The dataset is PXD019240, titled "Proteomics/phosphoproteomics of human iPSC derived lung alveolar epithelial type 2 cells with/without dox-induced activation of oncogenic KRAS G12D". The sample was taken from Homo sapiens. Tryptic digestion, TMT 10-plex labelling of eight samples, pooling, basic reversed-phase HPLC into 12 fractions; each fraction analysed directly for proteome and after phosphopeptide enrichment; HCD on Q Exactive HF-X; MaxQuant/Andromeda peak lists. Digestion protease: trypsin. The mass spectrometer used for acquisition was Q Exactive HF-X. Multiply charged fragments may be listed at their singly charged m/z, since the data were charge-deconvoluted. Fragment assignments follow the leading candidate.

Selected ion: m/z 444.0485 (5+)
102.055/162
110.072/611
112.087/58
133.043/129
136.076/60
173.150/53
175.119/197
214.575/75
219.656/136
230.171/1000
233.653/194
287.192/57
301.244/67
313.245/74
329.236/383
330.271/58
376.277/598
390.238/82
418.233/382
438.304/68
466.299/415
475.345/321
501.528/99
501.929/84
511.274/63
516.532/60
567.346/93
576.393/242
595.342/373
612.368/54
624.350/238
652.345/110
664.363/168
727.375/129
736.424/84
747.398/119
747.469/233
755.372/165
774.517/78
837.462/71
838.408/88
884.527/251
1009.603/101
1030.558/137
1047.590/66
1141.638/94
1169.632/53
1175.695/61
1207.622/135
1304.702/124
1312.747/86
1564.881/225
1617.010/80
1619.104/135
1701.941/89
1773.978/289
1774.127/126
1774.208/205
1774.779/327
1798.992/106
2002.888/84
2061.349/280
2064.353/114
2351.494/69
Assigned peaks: {"110.07": "imm H", "112.09": "imm R-NH3", "133.04": "imm C(cam)", "136.08": "imm Y", "175.12": "y_1", "230.17": "cleaved tag", "287.19": "b_1", "390.24": "a_2", "418.23": "b_2", "624.35": "a_4", "652.35": "b_4", "747.47": "y_5", "755.37": "b_9-NH3++", "884.53": "y_6", "1009.60": "b_5", "1030.56": "y_7-NH3", "1047.59": "y_7", "1141.64": "a_6", "1169.63": "b_6", "1207.62": "y_8", "1564.88": "y_9", "1701.94": "y_10", "1798.99": "y_11"}
Proposed peptide: [+229.1629]-GMPHK[+229.1629]C[+57.0215]YHGK[+229.1629]TGR
Certainty: firm
Molecular formula: C88[13C]12H161N26[15N]3O23S2 | Bond coverage: 9 of 12 | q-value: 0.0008 | Protein's organism: Homo sapiens | Precursor neutral mass: 2215.206 Da | Order not shown by the fragments: G9-G12